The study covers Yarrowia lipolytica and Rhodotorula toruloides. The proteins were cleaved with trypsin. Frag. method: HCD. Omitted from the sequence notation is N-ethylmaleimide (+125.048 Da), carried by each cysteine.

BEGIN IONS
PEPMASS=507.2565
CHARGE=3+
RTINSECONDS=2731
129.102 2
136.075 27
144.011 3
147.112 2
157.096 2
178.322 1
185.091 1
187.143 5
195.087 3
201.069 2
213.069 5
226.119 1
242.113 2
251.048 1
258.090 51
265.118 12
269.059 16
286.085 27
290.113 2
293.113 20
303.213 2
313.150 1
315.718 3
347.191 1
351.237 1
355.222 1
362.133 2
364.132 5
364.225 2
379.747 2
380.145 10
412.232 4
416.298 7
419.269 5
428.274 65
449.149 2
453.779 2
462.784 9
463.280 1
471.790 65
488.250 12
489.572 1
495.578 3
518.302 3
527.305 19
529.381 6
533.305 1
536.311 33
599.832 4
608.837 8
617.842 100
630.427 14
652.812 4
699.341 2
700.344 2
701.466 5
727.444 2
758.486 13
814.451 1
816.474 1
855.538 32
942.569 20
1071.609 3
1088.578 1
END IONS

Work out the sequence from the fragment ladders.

The neutral mass calculated from the precursor m/z 507.2565 and charge 3+ is 1518.748 Da.

y series read C-terminus first; origin at water plus a proton (19.018):
y1 147.112: +128.094 = K
y2 303.213: +156.101 = R
y3 416.298: +113.085 = L/I
y4 529.381: +113.083 = L/I
y5 630.427: +101.046 = T
y6 701.466: +71.039 = A
y7 758.486: +57.020 = G
y8 855.538: +97.052 = P
y9 942.569: +87.031 = S
y10 1071.609: +129.040 = E
Final y -> MH+: 448.15 = an unresolved gap

b ladder from the N-terminus, baseline proton = 1.007:
b2 286.085: +285.078 = a gap that may be C(+125.05) + G (this step gives no order)
b3 449.149: +163.064 = Y

Result: {285.078}YESPGATLLRK, incomplete where a mass is shown. L is written for L/I.

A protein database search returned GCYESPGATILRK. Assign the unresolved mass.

The gap of 285.078 is GC(+125.05), calculated 285.078.
Calculated mass 1518.750 Da; observed 1518.748 Da.

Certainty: very high, 99%
Assigned peaks: y(1) 147.112; y(2) 303.213; y(3) 416.298; y(4) 529.381; y(5) 630.427; y(5)++ 315.718; y(6) 701.466; y(6)++ 351.237; y(7) 758.486; y(7)++ 379.747; y(8) 855.538; y(8)++ 428.274; y(9) 942.569; y(9)++ 471.790; y(10) 1071.609; y(10)++ 536.311; y(11)++ 617.842; y(11)+++ 412.232; y(12)+++ 488.250; b(2) 286.085; b(3) 449.149; y(1)-H2O 129.102; y(8)-H2O++ 419.269; y(9)-H2O++ 462.784; y(9)-NH3++ 463.280; y(10)-H2O++ 527.305; y(11)-H2O++ 608.837; a(2) 258.090; int(SP-CO) 157.096; int(SP) 185.091; int(PGA) 226.119; int(SPG) 242.113; int(YE-CO) 265.118; int(YE) 293.113; int(SPGA) 313.150; int(YES-H2O) 362.133; int(YES) 380.145; immonium Y 136.075